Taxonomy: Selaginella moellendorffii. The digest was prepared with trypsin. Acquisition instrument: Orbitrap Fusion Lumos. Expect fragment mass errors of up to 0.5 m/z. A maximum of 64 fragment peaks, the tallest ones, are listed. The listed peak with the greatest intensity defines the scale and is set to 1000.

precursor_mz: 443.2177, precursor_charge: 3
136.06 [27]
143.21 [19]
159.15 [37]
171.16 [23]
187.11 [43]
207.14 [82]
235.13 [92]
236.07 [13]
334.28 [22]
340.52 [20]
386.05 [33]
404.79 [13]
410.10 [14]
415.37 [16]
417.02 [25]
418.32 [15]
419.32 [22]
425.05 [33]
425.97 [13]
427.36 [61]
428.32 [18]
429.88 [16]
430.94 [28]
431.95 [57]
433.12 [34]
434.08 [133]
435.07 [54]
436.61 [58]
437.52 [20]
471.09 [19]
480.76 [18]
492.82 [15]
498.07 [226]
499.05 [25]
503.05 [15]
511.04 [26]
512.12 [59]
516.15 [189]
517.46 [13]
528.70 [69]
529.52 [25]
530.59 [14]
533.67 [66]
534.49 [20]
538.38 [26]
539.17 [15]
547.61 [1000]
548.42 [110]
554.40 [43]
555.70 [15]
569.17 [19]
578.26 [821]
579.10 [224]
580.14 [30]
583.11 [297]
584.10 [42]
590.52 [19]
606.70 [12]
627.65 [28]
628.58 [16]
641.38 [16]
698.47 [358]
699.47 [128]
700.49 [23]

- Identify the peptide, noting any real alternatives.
  YAVGEETDTSKK (near certain, 98%)

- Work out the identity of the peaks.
  y5 at 578.26 | y9++ at 498.07 | y10++ at 547.61 | y11++ at 583.11 | b2 at 235.13 | b3 at 334.28 | a2 at 207.14 | y5 isotope at 579.10

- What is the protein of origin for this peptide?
  Peptidase M16C associated domain-containing protein (SELMODRAFT_419272, D8S8E0), residues 331 to 342 (not unique: other genes encoding it, 1).

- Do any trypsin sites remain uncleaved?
  1, located after K11.

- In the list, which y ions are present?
  y5, y9, y10 and y11.